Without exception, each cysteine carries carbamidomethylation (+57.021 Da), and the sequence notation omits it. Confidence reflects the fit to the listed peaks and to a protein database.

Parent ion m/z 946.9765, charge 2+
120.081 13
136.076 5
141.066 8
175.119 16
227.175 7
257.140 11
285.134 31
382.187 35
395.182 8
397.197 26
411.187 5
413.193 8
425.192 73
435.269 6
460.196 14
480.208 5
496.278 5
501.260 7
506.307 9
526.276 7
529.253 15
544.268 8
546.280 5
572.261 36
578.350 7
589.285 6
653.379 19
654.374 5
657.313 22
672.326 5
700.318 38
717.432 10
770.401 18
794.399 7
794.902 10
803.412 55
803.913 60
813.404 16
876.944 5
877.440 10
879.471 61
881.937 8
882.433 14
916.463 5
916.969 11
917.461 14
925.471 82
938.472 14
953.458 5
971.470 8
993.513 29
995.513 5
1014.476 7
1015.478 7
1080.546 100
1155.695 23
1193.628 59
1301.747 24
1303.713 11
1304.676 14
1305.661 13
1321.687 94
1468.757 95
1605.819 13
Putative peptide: [+43.0058]-PFHFQISNPEFAFLR
ID confidence: firm, 99%
Modifications: carbamylation on the N-terminus
Mass error: +0.8 ppm
Intensity explained: 70%
From protein: 1-phosphatidylinositol 4,5-bisphosphate phosphodiesterase gamma-1 (PLCG1, P19174)
Species: Homo sapiens
Residues whose order the peaks leave open: P9-E10, F13-L14
Ions assigned: 120.081: F immonium | 141.066: b1 | 175.119: y1 | 257.140: FH-CO internal | 285.134: FH internal | 397.197: a3 | 413.193: HFQ internal | 425.192: b3 | 435.269: y3 | 506.307: y4 | 526.276: HFQI internal | 544.268: a4 | 572.261: b4 | 653.379: y5 | 672.326: a5 | 700.318: b5 | 794.399: y13-H2O++ | 794.902: y13-NH3++ | 803.412: y13++ | 803.913: y13++ isotope | 813.404: b6 | 876.944: y14++ | 877.440: y14++ isotope | 879.471: y7 | 882.433: b7-H2O | 993.513: y8 | 1014.476: b8 | 1015.478: b8 isotope | 1080.546: y9 | 1193.628: y10 | 1321.687: y11 | 1468.757: y12 | 1605.819: y13

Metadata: The analysed material came from Homo sapiens. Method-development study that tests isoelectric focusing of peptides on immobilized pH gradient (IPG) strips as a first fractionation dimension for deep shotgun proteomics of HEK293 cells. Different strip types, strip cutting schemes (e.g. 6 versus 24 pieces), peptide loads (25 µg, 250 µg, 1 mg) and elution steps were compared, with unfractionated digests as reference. Recorded for this sample: run type: fraction series; strain: HEK293; material: cells; fraction: 09. Digestion protease: trypsin. Ions fragmented via HCD.